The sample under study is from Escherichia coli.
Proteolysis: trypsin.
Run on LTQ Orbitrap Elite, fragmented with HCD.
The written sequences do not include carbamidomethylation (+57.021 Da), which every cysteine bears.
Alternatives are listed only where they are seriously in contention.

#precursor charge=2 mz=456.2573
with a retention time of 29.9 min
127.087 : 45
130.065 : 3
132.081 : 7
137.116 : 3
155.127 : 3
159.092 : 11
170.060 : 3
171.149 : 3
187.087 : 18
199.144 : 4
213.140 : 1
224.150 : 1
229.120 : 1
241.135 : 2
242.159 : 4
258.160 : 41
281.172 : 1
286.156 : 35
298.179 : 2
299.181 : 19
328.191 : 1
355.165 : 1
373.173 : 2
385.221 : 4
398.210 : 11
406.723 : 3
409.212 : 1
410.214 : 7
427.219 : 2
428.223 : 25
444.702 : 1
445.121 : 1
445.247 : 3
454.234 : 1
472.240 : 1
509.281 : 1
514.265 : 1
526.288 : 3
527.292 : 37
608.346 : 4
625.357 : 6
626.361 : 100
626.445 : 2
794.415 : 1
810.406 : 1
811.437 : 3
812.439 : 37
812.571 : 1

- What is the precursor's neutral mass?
  That works out to 910.500 Da: (m/z − 1.00728) × 2.

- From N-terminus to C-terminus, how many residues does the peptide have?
  Peptide length = 8 residues.

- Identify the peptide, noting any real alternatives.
  - VWVVEGSK(+8.01) (confident)

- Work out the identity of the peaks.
  y6 626.361
a2 258.160
y5 527.292
y7 812.439
b2 286.156
y4 428.223
y3 299.181
y7-NH3++ 398.210
immonium W 159.092
y4-H2O 410.214
y2 242.159
VV internal 199.144
y6-H2O 608.346
b3 385.221
y1 155.127
y1-H2O 137.116
y7++ 406.723
VV-CO internal 171.149
VEGS internal 373.173
y5-H2O 509.281
y2-H2O 224.150
VE internal 229.120
VVE internal 328.191
WVVE internal 514.265
y3-H2O 281.172

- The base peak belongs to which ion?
  m/z 626.361, ion y6, the last 6 residues (VVEGSK), charge 1+.

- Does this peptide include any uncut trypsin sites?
  No.

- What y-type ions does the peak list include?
  y1, y2, y3, y4, y5, y6 and y7.

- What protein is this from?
  Large ribosomal subunit protein bL19 (rplS, P0A7K8), residues 30 to 37.